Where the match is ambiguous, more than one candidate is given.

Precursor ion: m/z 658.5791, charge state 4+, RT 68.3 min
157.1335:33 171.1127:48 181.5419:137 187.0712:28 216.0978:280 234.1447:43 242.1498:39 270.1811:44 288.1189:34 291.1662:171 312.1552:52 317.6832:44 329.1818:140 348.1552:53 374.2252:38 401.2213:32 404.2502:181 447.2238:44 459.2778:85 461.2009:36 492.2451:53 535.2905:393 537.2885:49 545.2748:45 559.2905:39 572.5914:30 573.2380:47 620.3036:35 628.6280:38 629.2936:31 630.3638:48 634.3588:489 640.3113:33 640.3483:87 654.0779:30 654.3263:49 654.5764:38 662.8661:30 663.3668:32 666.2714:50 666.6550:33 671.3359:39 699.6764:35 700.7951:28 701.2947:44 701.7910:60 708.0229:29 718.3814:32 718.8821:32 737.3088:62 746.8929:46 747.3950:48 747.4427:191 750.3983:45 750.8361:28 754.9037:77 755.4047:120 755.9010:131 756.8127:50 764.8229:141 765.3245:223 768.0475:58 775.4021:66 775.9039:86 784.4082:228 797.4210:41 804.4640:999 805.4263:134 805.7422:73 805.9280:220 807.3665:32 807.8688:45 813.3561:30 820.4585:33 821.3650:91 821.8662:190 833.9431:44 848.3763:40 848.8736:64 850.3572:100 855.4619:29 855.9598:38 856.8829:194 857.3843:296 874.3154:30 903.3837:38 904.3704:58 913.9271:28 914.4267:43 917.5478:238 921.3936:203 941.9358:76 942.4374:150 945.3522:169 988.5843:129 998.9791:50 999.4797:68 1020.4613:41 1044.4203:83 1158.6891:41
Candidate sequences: {"TNLYQDDAVTGEAAGLALGLVMLGSK plus an aluminium ion in place of three protons (+23.958 Da), site not determined": "90%"}
Source protein: 26S proteasome non-ATPase regulatory subunit 1 (PSMD1, Q99460); Location: 499-524; Protein's organism: Homo sapiens
Fragment annotation: y2 at 234.1447, y3 at 291.1662, y4 at 404.2502, y5 at 535.2905, y6 at 634.3588, y6^2+ at 317.6832, y7 at 747.4427, y7^2+ at 374.2252, y8 at 804.4640, y9 at 917.5478, y9^2+ at 459.2778, y10 at 988.5843, y12 at 1158.6891, y16^2+ at 755.9010, y18^2+ at 855.9598, b2 at 216.0978, b3 at 329.1818, b4 at 492.2451, b5 at 620.3036, b7 at 850.3572, b8 at 921.3936, b9 at 1020.4613, y15-H2O^2+ at 718.3814, y16-H2O^2+ at 746.8929, y17-H2O^2+ at 797.4210, b3-NH3 at 312.1552, b8-H2O at 903.3837, b8-NH3 at 904.3704, precursor-H2O^4+ at 654.0779, precursor-NH3^4+ at 654.3263, internal AV at 171.1127, internal DA at 187.0712, internal AGL at 242.1498, internal GLV at 270.1811, internal GLVM at 401.2213, precursor-NH3^4+ isotope at 654.5764, y15-H2O^2+ isotope at 718.8821, y16-H2O^2+ isotope at 747.3950

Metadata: The biological material was derived from Homo sapiens. Sample conditions: treatment: in situ SDA crosslinking with UV; fraction: SEC fraction 5. The proteins had been digested by trypsin. MS used: Orbitrap Eclipse.